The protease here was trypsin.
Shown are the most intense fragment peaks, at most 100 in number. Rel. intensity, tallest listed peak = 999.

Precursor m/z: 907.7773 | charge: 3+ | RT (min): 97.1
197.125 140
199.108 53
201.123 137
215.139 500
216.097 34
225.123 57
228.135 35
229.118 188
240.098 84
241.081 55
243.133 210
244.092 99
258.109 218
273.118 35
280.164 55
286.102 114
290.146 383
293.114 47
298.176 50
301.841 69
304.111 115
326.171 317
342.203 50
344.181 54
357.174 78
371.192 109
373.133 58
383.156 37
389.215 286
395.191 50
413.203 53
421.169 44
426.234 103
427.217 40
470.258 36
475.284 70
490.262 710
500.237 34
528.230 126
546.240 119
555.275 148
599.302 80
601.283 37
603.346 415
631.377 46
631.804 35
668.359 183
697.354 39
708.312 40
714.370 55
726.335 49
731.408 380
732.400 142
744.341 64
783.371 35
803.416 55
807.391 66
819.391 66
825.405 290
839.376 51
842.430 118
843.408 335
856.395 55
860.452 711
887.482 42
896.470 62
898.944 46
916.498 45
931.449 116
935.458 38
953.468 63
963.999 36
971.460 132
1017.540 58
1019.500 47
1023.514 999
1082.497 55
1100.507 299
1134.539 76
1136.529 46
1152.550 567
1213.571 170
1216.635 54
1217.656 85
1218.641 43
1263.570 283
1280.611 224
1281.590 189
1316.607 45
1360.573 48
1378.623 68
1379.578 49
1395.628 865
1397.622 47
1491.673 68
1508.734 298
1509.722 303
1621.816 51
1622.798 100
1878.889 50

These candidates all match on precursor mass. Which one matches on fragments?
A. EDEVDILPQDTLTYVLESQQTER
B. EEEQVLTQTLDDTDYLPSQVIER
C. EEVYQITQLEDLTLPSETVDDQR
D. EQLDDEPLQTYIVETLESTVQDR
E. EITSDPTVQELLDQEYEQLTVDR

Option: E; peptide: EITSDPTVQELLDQEYEQLTVDR. Matches among the b and y ions: 0 for A, 1 for B, 0 for C, 3 for D and 20 for E.

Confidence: 0.99
What each peak is: {"1023.514": "y8", "1395.628": "y11", "860.452": "y7", "490.262": "y4", "1152.550": "y9", "215.139": "a2", "603.346": "y5", "290.146": "y2", "731.408": "y6", "843.408": "b8", "326.171": "b3-H2O", "1100.507": "b10", "1508.734": "y12", "825.405": "b8-H2O", "389.215": "y3", "1263.570": "y10-NH3", "1280.611": "y10", "258.109": "internal-QE", "243.133": "b2", "229.118": "internal-LD", "668.359": "internal-PTVQEL", "555.275": "internal-PTVQE", "201.123": "internal-TV", "971.460": "b9", "528.230": "b5-H2O", "546.240": "b5", "842.430": "y7-H2O", "931.449": "y15-NH3(2+)", "371.192": "internal-QEL", "426.234": "internal-PTVQ", "244.092": "internal-DQ", "240.098": "internal-QE-H2O", "357.174": "internal-VQE", "1134.539": "y9-H2O", "1378.623": "y11-NH3", "744.341": "b7", "953.468": "b9-H2O", "373.133": "internal-DQE", "225.123": "b2-H2O", "1082.497": "b10-H2O", "280.164": "internal-PTV-H2O", "714.370": "y6-NH3", "344.181": "b3", "413.203": "b4-H2O", "199.108": "internal-PT", "1621.816": "y13", "342.203": "internal-LLD", "1878.889": "y15", "298.176": "internal-PTV", "726.335": "b7-H2O", "293.114": "internal-EY", "421.169": "internal-QEY", "470.258": "internal-VQEL", "631.804": "y10-H2O(2+)", "228.135": "internal-VQ", "273.118": "y2-NH3", "216.097": "internal-DQ-CO"}